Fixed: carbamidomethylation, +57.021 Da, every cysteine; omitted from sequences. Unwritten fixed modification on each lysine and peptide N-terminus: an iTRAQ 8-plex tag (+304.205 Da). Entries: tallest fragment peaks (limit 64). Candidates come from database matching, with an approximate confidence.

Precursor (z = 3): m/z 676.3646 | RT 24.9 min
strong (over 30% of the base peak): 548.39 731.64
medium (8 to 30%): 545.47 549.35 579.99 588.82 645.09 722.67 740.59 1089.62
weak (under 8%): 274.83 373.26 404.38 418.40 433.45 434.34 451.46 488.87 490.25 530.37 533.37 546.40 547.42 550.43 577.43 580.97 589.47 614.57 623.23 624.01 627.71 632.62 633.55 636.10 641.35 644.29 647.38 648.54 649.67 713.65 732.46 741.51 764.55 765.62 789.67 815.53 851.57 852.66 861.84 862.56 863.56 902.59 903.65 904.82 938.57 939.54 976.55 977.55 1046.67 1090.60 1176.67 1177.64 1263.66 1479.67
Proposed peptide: VENSQNLSSSEPK
Estimated probability: 99%
Could also be: none in contention
Modifications: only the fixed ones
Precursor error: -3.6 ppm
Cleavages seen: 9 of 12
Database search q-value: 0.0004
From protein: Ral GTPase-activating protein subunit alpha-2 (Ralgapa2, P86411)
Precursor neutral mass: 2026.072 Da
Order not shown by the fragments: N3-Q5, S10-E11
Annotation:
274.83	y2^2
404.38	b1
434.34	y1-NH3
451.46	y1
488.87	b6^2
533.37	b2
545.47	b7^2
548.39	y2
549.35	y2+i
579.99	b8-H2O^2
588.82	b8^2
632.62	b9^2
731.64	b11-H2O^2
740.59	b11^2
764.55	y4
765.62	y4+i
851.57	y5
852.66	y5+i
862.56	b5
863.56	b5+i
938.57	y6
939.54	y6+i
976.55	b6
977.55	b6+i
1089.62	b7
1090.60	b7+i
1176.67	b8
1177.64	b8+i
1263.66	b9

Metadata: The biological material was derived from Rattus rattus. Conditions of this sample: material: INS-1E insulinoma cells; strain: INS-1E. Proteins were digested with trypsin. Peptides were fragmented with CID and the spectra were recorded on LTQ Orbitrap Velos. Low-resolution MS/MS; allow 0.5 m/z on fragment masses.